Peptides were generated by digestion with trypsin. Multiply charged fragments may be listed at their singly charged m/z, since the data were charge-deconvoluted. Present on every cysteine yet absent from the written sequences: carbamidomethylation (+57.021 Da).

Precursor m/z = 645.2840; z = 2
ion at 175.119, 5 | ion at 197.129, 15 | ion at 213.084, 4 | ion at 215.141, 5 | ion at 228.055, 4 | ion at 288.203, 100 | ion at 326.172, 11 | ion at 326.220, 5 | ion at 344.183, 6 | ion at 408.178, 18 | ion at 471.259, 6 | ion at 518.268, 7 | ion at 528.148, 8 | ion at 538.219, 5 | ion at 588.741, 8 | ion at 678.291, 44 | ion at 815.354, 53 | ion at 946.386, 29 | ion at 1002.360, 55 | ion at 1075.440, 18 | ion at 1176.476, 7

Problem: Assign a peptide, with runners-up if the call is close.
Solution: LTEMHCDDIR (confident)

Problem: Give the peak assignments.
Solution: y1 = 175.119; y2 = 288.203; y5 = 678.291; y6 = 815.354; y6^2 = 408.178; y7 = 946.386; y8 = 1075.440; y8^2 = 538.219; y9 = 1176.476; y9^2 = 588.741; b2 = 215.141; b3 = 344.183; b8 = 1002.360; b2-H2O = 197.129; b3-H2O = 326.172; internal HCDD = 528.148